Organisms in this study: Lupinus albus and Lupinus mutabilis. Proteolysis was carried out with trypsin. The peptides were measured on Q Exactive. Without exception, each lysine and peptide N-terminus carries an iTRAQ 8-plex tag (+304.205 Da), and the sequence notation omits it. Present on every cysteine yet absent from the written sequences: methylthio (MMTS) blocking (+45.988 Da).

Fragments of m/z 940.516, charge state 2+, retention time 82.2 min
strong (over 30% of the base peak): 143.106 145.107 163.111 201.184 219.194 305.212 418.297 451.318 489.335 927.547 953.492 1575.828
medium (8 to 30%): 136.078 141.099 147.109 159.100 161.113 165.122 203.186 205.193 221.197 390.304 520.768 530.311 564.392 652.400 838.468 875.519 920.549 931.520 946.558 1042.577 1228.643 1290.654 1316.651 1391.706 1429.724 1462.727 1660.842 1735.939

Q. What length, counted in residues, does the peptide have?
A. 11 residues.

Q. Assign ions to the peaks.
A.
451.318  y1
418.297  b1
489.335  b2
305.212  whole tag
927.547  y5
953.492  b6
652.400  b3
1462.727  y10
838.468  b5
136.078  imm. Y
1316.651  b9
1391.706  y9
1042.577  y6
1429.724  b10
931.520  prec-18^2+
1228.643  y8
390.304  a1

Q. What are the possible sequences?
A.
  LAYGEN[+0.9840]SEFIK (very strong)

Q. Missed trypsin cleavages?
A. Zero missed sites.

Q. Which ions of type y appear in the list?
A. y1, y5, y6, y8, y9 and y10.

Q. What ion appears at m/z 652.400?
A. At m/z 652.400: b3, corresponding to the first 3 residues (LAY), charge 1+.

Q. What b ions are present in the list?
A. b1, b2, b3, b5, b6, b9 and b10.